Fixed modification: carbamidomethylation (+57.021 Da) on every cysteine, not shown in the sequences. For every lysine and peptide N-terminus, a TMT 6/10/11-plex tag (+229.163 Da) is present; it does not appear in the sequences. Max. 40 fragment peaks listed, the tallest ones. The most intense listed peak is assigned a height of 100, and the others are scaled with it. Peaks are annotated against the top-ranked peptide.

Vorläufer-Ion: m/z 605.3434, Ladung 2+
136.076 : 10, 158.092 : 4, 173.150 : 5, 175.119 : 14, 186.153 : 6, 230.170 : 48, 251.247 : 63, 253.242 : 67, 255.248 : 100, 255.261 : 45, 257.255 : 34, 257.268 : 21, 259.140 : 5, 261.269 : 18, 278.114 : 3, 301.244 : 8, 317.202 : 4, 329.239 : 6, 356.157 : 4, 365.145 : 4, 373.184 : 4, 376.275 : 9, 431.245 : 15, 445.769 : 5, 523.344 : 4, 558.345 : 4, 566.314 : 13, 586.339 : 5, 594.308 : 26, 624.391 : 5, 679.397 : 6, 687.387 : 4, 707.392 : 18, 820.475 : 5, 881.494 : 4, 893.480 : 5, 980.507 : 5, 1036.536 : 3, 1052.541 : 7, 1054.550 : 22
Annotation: 175.119 y1 +R, 893.480 y7, 317.202 b1 +S, 431.245 b2 +N, 594.308 b3 +Y, 707.392 b4 +L, 820.475 b5 +L, 158.092 y1-NH3, 259.140 y2-NH3, 373.184 y3-NH3, 566.314 a3, 679.397 a4, 136.076 immonium Y, 230.170 whole tag
Rank 1: SNYLLNTR, probability 99%
Modifications: only the fixed ones
Formula: C50[13C]4H89N14[15N]O16
Error: +0.5 ppm
Explained intensity: 28%
Backbone bonds with an ion: 6 of 7
Neutral mass: 1208.672 Da
Order not shown by the fragments: N6-T7

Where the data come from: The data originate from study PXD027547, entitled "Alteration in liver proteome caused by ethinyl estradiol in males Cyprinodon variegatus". The material is from Cyprinodon variegatus. Sample conditions: run type: fraction series; material: liver; sex: male; TMT mix: 5 ethinyl estradiol 100 ng/L pools and 5 solvent control (DMSO) pools; time: 7 days exposure. The proteins underwent trypsin digestion. The instrument was LTQ Orbitrap Elite.